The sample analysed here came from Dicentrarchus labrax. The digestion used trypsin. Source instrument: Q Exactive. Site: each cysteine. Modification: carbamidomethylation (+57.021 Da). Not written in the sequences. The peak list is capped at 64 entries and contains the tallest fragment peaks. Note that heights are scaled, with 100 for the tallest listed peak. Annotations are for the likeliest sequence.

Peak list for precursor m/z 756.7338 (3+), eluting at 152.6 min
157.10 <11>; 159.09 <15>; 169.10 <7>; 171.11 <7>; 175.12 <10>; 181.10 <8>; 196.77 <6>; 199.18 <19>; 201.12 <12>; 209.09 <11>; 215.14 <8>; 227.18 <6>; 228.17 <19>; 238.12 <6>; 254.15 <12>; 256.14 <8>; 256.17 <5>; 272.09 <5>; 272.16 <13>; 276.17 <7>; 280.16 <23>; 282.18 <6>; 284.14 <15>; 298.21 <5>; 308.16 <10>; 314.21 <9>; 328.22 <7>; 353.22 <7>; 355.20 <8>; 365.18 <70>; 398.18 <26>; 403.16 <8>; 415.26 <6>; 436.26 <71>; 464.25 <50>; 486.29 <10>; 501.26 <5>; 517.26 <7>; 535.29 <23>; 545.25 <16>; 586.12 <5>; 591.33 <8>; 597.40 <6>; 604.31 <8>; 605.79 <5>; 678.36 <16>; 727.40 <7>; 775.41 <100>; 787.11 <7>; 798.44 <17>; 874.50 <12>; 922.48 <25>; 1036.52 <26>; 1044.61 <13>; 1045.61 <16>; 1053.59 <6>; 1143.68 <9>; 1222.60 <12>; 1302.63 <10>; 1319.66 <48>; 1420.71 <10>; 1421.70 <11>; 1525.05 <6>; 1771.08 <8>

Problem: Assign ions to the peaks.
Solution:
y1: 175.12
y2: 276.17
y5: 591.33
y6: 678.36
y7: 775.41
y8: 922.48
y9: 1036.52
y10: 1222.60
y11: 1319.66
y12: 1420.71
b2: 209.09
b3: 308.16
b4: 365.18
b5: 464.25
b6: 535.29
y11-17: 1302.63
b7-18: 604.31
a2: 181.10
a3: 280.16
a5: 436.26
internal VG: 157.10
internal VA: 171.11
internal II-28: 199.18
internal SI: 201.12
internal IT: 215.14
internal II: 227.18
internal PVG: 254.15
internal PW-28: 256.14
internal VGV: 256.17
internal ASI: 272.16
internal PW: 284.14
internal SII: 314.21
internal IIT: 328.22
internal PVGV: 353.22
internal PWN: 398.18
internal SIIT: 415.26
internal PWNF: 545.25
Imm-W: 159.09
y12 13C: 1421.70

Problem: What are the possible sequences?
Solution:
#1 [-17.0265]-QPVGVASIITPWNFPSAMITR (0.99)

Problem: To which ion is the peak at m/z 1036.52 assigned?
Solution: At m/z 1036.52 the ion is y9, which denotes the last 9 residues (NFPSAMITR), charge 1+.

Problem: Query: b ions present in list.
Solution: b2, b3, b4, b5 and b6.

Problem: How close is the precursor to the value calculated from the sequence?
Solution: Since the calculated m/z is 756.7330, the error works out to +1.0 ppm.

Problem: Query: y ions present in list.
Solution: y1, y2, y5, y6, y7, y8, y9, y10, y11 and y12.